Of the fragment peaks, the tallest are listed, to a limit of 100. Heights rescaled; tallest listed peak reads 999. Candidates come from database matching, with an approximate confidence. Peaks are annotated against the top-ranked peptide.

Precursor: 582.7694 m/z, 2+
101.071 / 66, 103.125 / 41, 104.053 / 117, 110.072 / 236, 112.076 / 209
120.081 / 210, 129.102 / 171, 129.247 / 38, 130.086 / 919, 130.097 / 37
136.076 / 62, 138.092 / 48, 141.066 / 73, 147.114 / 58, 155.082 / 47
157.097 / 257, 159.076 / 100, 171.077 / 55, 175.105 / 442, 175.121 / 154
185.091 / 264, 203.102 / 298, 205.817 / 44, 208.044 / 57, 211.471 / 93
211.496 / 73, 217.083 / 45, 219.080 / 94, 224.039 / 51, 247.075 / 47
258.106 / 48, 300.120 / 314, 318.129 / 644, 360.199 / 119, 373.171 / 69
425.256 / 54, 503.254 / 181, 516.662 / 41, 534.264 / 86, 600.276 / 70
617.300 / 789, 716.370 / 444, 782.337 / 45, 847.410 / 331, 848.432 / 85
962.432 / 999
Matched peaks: {"962.432": "y8", "617.300": "y5", "318.129": "b3", "716.370": "y6", "175.105": "a2", "847.410": "y7", "300.120": "b3-H2O", "203.102": "b2", "185.091": "b2-H2O", "503.254": "y4", "175.121": "y1", "360.199": "y3", "104.053": "Imm-M", "219.080": "internal DM-CO", "600.276": "y5-NH3", "101.071": "Imm-Q", "258.106": "internal NE[Methyl]", "247.075": "internal DM", "217.083": "internal TD"}
Plausible peptides:
1) TTDMVNE[Methyl]GQR	0.90
Explained intensity: 63%
Backbone bonds with an ion: 7 of 9
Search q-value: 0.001
Taxon: Bacillus subtilis
Precursor neutral mass: 1163.524 Da
Residues the ladder does not order: G8-Q9

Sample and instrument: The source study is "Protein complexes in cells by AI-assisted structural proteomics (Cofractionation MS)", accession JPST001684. The sample was taken from Bacillus subtilis subsp. subtilis str. 168. Recorded for this sample: strain: 168. The peptides come from proteins digested with trypsin. The mass spectrometer was Q Exactive.